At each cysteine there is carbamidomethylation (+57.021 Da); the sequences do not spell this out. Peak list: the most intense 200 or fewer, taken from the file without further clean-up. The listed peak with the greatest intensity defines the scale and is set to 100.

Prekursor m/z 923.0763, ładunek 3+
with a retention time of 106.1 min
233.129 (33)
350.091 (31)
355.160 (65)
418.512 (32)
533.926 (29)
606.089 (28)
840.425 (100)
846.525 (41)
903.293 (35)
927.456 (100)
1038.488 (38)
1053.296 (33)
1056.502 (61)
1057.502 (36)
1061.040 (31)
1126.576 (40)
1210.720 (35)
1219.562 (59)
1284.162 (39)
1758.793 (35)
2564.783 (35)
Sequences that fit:
1. VAPEQVCFSEEASNYESPEIYYR (tentative, 60%)
Measured neutral mass: 2766.207 Da
What each peak is: 840.43 is y6 | 927.46 is y7 | 1056.50 is y8 | 1219.56 is y9 | 1038.49 is y8-H2O | 355.16 is int(PEQ) | 1057.50 is y8 13C

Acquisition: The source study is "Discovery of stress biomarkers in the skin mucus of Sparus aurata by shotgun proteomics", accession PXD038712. The origin of the sample is Sparus aurata. Sample conditions: material: skin mucus; treatment: hypoxia. Protease for the digest: trypsin. Measurements were performed with Q Exactive as the instrument.